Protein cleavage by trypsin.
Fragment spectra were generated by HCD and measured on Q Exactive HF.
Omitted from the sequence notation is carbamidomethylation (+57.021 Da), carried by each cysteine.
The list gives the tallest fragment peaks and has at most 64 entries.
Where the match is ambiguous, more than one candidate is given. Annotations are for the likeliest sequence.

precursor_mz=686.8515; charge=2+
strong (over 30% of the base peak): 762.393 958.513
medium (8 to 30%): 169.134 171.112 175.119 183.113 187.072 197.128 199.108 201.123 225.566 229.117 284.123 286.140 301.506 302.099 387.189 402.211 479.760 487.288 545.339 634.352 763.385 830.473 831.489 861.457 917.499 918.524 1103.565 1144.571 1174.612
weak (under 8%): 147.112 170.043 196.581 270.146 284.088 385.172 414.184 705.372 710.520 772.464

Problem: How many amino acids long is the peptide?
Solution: Its length is 13 residues.

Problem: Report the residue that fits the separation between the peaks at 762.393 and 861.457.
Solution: Between the peaks lies a gap of 99.064, matching valine (V), for which the residue mass is 99.068.

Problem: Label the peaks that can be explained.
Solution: 175.119 = y1; 545.339 = y5; 705.372 = y6; 762.393 = y7; 861.457 = y8; 958.513 = y9; 479.760 = y9^2; 1144.571 = y11; 229.117 = b2; 286.140 = b3; 201.123 = a2; 169.134 = internal PV-CO; 171.112 = internal AV; 187.072 = internal GE; 197.128 = internal PV; 284.088 = internal DGE-H2O; 284.123 = internal GEP; 302.099 = internal DGE

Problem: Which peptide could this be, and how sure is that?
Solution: LDGEPVGCISAVR, 0.99

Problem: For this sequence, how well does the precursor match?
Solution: +4.9 ppm, based on a calculated m/z of 686.8481.

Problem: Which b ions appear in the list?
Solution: b2 and b3.

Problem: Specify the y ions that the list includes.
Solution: y1, y5, y6, y7, y8, y9 and y11.

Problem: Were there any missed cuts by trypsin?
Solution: No missed sites.